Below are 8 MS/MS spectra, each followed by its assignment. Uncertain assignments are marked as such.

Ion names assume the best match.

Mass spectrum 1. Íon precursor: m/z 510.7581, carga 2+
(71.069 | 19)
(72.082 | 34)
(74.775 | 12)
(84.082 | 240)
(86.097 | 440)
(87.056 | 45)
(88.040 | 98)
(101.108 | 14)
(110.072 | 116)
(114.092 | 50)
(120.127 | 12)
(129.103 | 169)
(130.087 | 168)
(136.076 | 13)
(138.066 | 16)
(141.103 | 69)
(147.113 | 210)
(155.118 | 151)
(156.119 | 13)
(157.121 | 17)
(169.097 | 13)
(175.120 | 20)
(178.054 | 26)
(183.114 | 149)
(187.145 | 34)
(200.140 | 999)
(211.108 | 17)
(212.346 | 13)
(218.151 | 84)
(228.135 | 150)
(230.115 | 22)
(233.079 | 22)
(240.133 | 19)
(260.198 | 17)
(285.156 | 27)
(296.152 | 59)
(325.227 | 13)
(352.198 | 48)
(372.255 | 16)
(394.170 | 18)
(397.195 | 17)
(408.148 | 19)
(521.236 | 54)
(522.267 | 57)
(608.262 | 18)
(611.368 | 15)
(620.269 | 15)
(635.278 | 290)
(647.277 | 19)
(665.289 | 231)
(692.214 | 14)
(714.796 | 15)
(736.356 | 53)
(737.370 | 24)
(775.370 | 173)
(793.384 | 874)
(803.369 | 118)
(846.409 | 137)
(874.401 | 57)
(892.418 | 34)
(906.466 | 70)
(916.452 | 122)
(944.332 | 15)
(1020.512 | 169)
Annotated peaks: 200.140 -> a2, 793.384 -> y8, 86.097 -> immonium L/I, 635.278 -> b6, 84.082 -> immonium K-NH3, 147.113 -> y1, 775.370 -> y8-H2O, 129.103 -> y1-H2O, 1020.512 -> precursor, 130.087 -> y1-NH3, 228.135 -> b2, 846.409 -> a9, 803.369 -> b8, 218.151 -> y2, 906.466 -> y9, 141.103 -> internal PA-CO, 874.401 -> b9, 521.236 -> b5, 736.356 -> y7, 87.056 -> a1, 72.082 -> immonium V, 285.156 -> b3, 240.133 -> internal PAA, 408.148 -> internal GVD[Cation:Na]N, 211.108 -> b2-NH3, 397.195 -> y8^2, 620.269 -> y6-NH3, 101.108 -> immonium K, 169.097 -> internal PA
Putative IDs:
#1 NIGVDNPAAK + a sodium ion in place of a proton (+21.982 Da) (site open), highly likely

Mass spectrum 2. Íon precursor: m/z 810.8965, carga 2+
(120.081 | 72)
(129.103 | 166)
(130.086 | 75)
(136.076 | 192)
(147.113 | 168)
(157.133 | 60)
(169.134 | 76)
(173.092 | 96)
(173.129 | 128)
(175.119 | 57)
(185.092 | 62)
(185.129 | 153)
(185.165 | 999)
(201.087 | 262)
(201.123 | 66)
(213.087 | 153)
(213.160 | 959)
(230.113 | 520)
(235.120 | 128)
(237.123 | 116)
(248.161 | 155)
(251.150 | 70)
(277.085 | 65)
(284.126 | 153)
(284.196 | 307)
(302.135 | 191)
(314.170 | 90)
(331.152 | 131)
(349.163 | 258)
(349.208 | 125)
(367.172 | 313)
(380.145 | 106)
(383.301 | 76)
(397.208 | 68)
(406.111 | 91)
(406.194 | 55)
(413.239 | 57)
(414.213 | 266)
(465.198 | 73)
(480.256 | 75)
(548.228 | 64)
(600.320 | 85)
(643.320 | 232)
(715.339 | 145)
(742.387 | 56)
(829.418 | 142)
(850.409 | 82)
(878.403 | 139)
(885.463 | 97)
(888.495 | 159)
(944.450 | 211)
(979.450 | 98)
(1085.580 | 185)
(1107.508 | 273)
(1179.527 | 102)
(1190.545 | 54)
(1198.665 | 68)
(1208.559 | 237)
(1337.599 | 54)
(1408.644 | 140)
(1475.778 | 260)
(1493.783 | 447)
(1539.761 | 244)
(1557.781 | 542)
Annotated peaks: 185.165 -> a2, 213.160 -> b2, 230.113 -> y2, 367.172 -> y3, 284.196 -> b3, 1107.508 -> y9, 414.213 -> internal YLH, 201.087 -> internal AE, 349.163 -> y3-H2O, 1208.559 -> y10, 643.320 -> y5, 944.450 -> y8, 136.076 -> immonium Y, 302.135 -> internal AET, 213.087 -> y2-NH3, 185.129 -> internal LA, 284.126 -> internal AET-H2O, 829.418 -> y7, 1408.644 -> y12, 235.120 -> internal HP, 380.145 -> internal TYD, 173.092 -> internal AE-CO, 314.170 -> internal LAE, 480.256 -> y4, 465.198 -> internal AETY, 251.150 -> internal LH, 157.133 -> internal LA-CO, 413.239 -> b4, 742.387 -> y6, 1190.545 -> y10-H2O, 1337.599 -> y11
Putative IDs:
#1 VLAETYDSVYLHPN, almost certain

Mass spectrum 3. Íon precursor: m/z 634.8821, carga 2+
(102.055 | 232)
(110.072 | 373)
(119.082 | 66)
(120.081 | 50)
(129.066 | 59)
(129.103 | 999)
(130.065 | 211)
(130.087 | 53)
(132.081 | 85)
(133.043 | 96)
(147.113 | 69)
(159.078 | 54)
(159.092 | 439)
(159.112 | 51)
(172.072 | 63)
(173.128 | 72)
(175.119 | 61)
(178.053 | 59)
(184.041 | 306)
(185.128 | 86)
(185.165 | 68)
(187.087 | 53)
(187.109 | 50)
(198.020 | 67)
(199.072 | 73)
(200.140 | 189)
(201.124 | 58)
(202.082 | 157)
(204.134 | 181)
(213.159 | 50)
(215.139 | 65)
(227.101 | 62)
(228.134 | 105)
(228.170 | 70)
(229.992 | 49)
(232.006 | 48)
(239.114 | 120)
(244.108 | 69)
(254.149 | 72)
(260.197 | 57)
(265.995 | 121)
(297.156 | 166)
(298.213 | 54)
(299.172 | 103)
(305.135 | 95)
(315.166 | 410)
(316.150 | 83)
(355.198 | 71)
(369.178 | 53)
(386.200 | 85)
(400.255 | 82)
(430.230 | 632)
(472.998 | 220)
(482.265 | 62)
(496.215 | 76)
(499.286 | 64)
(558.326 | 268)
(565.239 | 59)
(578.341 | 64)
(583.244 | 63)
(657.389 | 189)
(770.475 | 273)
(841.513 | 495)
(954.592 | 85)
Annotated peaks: 129.103 -> y1-H2O, 430.230 -> y3, 841.513 -> y7, 315.166 -> b3, 770.475 -> y6, 558.326 -> y4, 657.389 -> y5, 297.156 -> b3-H2O, 299.172 -> internal NLA, 954.592 -> y8, 386.200 -> internal SNLA, 316.150 -> y2-NH3, 173.128 -> a2, 147.113 -> y1, 499.286 -> b5, 578.341 -> y10^2, 482.265 -> b5-NH3, 201.124 -> b2, 298.213 -> internal LAL, 130.087 -> y1-NH3
Putative IDs:
#1 LSNLALVKPE[Carbamidomethyl]K, more likely than not

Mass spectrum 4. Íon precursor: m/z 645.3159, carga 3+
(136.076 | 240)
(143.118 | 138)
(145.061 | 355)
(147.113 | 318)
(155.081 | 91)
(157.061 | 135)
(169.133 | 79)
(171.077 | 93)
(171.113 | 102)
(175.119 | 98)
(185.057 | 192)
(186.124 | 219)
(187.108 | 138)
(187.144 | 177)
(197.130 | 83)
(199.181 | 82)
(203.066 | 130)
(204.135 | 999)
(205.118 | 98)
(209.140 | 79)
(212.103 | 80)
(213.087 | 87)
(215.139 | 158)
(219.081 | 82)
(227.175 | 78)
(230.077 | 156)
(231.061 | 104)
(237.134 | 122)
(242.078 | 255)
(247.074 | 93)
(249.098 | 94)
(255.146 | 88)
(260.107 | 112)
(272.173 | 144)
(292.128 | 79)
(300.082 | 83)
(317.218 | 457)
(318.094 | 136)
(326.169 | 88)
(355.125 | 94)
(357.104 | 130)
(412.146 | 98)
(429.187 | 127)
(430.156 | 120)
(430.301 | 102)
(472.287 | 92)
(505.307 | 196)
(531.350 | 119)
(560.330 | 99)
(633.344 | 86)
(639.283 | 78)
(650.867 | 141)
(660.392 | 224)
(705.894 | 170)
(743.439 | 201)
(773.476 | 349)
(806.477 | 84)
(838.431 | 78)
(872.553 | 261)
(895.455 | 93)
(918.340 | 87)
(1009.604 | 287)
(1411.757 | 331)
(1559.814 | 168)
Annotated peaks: 204.135 -> y2, 317.218 -> y3, 145.061 -> b2, 773.476 -> y7, 1411.757 -> y12-NH3, 147.113 -> y1, 1009.604 -> y9, 872.553 -> y8, 242.078 -> b3-H2O, 136.076 -> immonium Y, 660.392 -> y6, 186.124 -> y2-H2O, 505.307 -> y9^2, 185.057 -> internal SN[Deamidated]-H2O, 187.144 -> internal TL-CO, 705.894 -> y12-H2O^2, 1559.814 -> y13, 215.139 -> internal TL, 650.867 -> y11^2, 187.108 -> y2-NH3, 143.118 -> internal IG-CO, 318.094 -> internal SN[Deamidated]D, 357.104 -> b4-H2O, 203.066 -> internal SN[Deamidated], 429.187 -> internal YQH, 237.134 -> internal HV, 531.350 -> y5, 260.107 -> internal MQ, 231.061 -> internal N[Deamidated]D, 171.113 -> internal IG, 430.301 -> y4, 560.330 -> y10-H2O^2, 247.074 -> internal DM, 300.082 -> internal SN[Deamidated]D-H2O, 197.130 -> internal TL-H2O, 199.181 -> internal LI-CO, 219.081 -> internal DM-CO, 209.140 -> internal HV-CO, 292.128 -> internal QY, 227.175 -> internal LI
Putative IDs:
#1 GSN[Deamidated]DMQYQHVIETLIGK, about even
#2 GSNDMQ[Deamidated]YQHVIETLIGK, about even

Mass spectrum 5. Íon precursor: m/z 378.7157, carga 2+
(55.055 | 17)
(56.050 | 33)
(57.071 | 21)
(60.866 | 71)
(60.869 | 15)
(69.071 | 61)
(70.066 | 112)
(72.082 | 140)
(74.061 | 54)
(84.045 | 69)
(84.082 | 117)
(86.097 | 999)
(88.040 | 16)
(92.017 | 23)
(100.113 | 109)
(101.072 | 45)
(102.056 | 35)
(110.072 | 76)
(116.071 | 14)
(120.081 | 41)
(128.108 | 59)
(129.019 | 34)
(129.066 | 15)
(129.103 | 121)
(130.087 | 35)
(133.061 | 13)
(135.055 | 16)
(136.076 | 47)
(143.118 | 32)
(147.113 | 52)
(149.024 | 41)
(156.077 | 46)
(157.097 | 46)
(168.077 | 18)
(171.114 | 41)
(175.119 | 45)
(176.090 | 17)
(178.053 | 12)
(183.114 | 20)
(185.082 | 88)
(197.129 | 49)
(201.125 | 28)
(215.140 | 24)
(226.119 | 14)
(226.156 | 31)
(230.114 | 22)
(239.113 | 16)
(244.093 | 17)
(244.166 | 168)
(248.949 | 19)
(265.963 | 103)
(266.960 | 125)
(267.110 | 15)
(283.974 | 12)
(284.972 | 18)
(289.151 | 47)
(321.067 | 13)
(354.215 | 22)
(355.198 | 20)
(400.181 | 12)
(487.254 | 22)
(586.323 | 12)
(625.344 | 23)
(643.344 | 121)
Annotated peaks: 86.097 -> immonium L/I, 244.166 -> y2, 72.082 -> immonium V, 643.344 -> y6, 129.103 -> y1-H2O, 84.082 -> immonium K-NH3, 70.066 -> immonium P, 84.045 -> immonium Q-NH3, 147.113 -> y1, 157.097 -> internal GV, 101.072 -> immonium Q, 171.114 -> b2, 130.087 -> y1-NH3, 143.118 -> a2, 226.156 -> y2-H2O, 487.254 -> y4, 354.215 -> y3-H2O, 355.198 -> y3-NH3, 244.093 -> internal N[Deamidated]Q, 226.119 -> internal QP, 586.323 -> y5, 400.181 -> internal GVN[Deamidated]Q
Putative IDs:
#1 IGVN[Deamidated]QPK, highly likely
#2 IGVNQ[Deamidated]PK, less likely

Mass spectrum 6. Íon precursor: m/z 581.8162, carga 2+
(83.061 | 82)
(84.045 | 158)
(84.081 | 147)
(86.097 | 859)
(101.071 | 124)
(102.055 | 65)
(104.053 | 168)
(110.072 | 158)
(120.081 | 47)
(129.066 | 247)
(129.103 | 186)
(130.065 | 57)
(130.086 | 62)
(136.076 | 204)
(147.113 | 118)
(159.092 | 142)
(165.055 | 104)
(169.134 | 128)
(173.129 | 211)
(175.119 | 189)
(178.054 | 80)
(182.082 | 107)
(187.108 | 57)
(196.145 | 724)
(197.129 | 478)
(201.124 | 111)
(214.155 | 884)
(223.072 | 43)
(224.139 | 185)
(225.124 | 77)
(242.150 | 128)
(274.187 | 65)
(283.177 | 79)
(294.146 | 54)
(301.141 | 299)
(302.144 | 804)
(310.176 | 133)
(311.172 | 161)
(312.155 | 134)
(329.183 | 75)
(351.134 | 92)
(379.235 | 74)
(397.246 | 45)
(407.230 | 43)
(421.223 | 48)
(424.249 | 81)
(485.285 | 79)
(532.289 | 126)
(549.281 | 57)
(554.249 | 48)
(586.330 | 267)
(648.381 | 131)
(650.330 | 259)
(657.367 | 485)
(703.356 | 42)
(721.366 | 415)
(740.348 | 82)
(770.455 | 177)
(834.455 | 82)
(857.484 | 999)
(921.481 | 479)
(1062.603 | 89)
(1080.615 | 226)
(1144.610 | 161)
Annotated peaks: 857.484 -> y8-CH4SO, 214.155 -> a2, 86.097 -> immonium L/I, 657.367 -> y6-CH4SO, 921.481 -> y8, 721.366 -> y6, 586.330 -> y5-CH4SO, 650.330 -> y5, 175.119 -> y1, 224.139 -> b2-H2O, 770.455 -> y7-CH4SO, 104.053 -> immonium M, 311.172 -> b3-H2O, 84.045 -> immonium Q-NH3, 312.155 -> b3-NH3, 242.150 -> b2, 101.071 -> a1, 834.455 -> y7, 485.285 -> y4-CH4SO, 225.124 -> b2-NH3, 329.183 -> b3, 274.187 -> y2, 549.281 -> y4, 421.223 -> y3, 703.356 -> y6-H2O
Putative IDs:
#1 QISLATQM[Oxidation]VR, almost certain

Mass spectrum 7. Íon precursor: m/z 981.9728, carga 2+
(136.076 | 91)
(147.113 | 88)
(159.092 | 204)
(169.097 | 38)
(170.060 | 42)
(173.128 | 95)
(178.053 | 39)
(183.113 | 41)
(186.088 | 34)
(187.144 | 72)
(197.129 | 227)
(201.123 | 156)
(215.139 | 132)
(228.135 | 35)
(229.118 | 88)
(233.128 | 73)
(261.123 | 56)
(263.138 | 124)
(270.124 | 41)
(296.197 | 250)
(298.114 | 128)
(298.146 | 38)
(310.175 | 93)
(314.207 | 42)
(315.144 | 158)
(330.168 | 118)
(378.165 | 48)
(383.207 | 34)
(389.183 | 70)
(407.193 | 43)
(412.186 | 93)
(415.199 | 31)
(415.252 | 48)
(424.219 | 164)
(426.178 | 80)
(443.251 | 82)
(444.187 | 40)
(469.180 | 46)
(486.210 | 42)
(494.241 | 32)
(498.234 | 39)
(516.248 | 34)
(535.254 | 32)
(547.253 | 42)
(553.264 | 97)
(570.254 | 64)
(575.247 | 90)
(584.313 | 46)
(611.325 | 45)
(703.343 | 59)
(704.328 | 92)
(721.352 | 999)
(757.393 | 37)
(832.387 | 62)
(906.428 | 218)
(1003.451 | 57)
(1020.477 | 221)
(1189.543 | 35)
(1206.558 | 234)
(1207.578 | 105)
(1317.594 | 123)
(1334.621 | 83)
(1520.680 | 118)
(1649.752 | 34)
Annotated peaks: 721.352 -> y6, 296.197 -> b3-H2O, 1206.558 -> y10, 197.129 -> b2-H2O, 1020.477 -> y9, 906.428 -> y8, 159.092 -> immonium W, 424.219 -> y3, 315.144 -> internal WQ, 201.123 -> internal TV, 215.139 -> b2, 1317.594 -> y11-NH3, 1520.680 -> y12, 330.168 -> internal TVE, 553.264 -> y4, 173.128 -> internal TV-CO, 412.186 -> internal PAEN, 310.175 -> y2, 704.328 -> y6-NH3, 136.076 -> immonium Y, 575.247 -> internal PAENY, 229.118 -> internal VE, 147.113 -> y1, 1334.621 -> y11, 443.251 -> b4, 426.178 -> internal EWQ-H2O, 187.144 -> a2, 832.387 -> y7-NH3, 703.343 -> y6-H2O, 1003.451 -> y9-NH3, 415.252 -> a4, 611.325 -> b5-H2O, 407.193 -> y3-NH3, 314.207 -> b3, 486.210 -> internal QWNG, 183.113 -> internal TV-H2O, 444.187 -> internal EWQ, 169.097 -> internal PA, 757.393 -> b6, 1189.543 -> y10-NH3, 516.248 -> internal TVEW, 186.088 -> internal GQ, 1649.752 -> y13, 535.254 -> y4-H2O, 415.199 -> internal VEW
Putative IDs:
#1 ITVEWQWNGQPAENYK, almost certain

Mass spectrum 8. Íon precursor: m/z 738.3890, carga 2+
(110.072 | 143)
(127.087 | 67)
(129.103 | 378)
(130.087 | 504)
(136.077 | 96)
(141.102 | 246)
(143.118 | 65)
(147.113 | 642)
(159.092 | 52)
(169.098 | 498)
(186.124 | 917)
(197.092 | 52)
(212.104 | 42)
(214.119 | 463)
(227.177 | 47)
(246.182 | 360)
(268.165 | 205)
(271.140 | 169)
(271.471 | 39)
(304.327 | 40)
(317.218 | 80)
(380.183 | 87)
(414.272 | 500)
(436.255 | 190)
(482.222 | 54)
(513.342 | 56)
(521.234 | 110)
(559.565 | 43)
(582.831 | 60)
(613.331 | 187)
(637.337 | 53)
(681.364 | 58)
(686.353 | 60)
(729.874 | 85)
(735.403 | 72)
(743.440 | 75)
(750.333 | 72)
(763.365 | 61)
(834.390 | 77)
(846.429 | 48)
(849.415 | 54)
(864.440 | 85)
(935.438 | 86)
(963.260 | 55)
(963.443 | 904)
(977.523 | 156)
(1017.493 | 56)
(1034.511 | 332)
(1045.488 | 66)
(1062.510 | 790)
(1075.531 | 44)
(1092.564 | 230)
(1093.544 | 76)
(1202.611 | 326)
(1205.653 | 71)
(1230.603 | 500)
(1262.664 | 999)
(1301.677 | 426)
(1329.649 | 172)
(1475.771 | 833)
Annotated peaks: 1262.664 -> y12, 186.124 -> a2, 963.443 -> b9, 1475.771 -> precursor, 1062.510 -> b10, 147.113 -> y1, 130.087 -> y1-NH3, 414.272 -> y4, 1230.603 -> b12, 169.098 -> internal PA, 214.119 -> b2, 129.103 -> y1-H2O, 246.182 -> y2, 1034.511 -> a10, 1202.611 -> a12, 141.102 -> internal PA-CO, 1092.564 -> y10, 268.165 -> internal VPA, 271.140 -> b3, 977.523 -> y9, 729.874 -> precursor-NH3^2, 864.440 -> y8, 317.218 -> y3, 834.390 -> b8, 1205.653 -> y11, 1045.488 -> b10-NH3, 763.365 -> b7, 681.364 -> y13^2, 513.342 -> y5, 482.222 -> b5-NH3, 197.092 -> b2-NH3, 846.429 -> y8-H2O, 1075.531 -> y10-NH3
Putative IDs:
#1 NVGLDIEAEVPAVK with a sodium ion in place of a proton (+21.982 Da) (unlocalised), highly likely

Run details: The sample derives from Mus musculus. The study identifies proteins that interact with PDCD5 in mouse testis. PDCD5 was immunoprecipitated from wild type mouse testis and the co-purified proteins were identified by LC-MS/MS. PDCD5 immunoprecipitation from testis; SDS-PAGE, in-gel reduction, alkylation and trypsin digestion; C18 StageTip cleanup; nano-LC on 25 cm C18 column, 30 min gradient; Q Exactive Plus, HCD, data-dependent acquisition. The protease here was trypsin. The instrument in this experiment was Q Exactive Plus. The software merged each recognised isotope cluster into one peak at charge 1.